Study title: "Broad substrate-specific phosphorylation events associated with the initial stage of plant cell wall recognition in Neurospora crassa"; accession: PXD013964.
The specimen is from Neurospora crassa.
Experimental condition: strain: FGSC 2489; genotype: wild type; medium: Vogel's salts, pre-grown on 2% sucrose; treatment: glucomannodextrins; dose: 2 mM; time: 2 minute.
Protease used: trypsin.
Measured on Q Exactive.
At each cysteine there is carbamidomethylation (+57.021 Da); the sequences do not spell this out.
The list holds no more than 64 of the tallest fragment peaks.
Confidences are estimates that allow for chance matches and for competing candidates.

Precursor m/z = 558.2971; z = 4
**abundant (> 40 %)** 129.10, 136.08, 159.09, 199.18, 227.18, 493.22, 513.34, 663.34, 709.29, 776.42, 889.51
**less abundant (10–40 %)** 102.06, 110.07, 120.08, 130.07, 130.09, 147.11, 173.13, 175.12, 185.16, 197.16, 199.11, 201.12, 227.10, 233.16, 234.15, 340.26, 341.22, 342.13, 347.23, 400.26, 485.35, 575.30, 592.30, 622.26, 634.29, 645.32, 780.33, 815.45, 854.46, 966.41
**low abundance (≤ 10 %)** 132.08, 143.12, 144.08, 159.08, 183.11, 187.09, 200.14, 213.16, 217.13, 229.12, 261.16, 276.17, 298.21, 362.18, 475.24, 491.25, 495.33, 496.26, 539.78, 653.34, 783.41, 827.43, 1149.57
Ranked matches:
#1 KASLLPEDAGVASHASSYVLSK (prob. 99%)
PTMs: none; Chemical formula: C98H160N26O33; Monoisotopic mass: 2229.1641 Da; Mass error: -2.2 ppm; Matched intensity: 31%; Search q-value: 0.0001; Precursor neutral mass: 2229.159 Da
Matched peaks: 102.06 (Imm-E), 110.07 (Imm-H), 129.10 (y_1-H2O), 130.09 (y_1-NH3), 136.08 (Imm-Y), 147.11 (y_1), 183.11 (b_2-NH3), 200.14 (b_2), 234.15 (y_2), 342.13 (int(PED)), 347.23 (y_3), 400.26 (b_4), 485.35 (a_5), 495.33 (b_5-H2O), 496.26 (y_9^2+), 513.34 (b_5), 539.78 (y_10^2+), 575.30 (y_11^2+), 653.34 (y_13^2+), 783.41 (y_7), 854.46 (b_8), 1149.57 (y_11)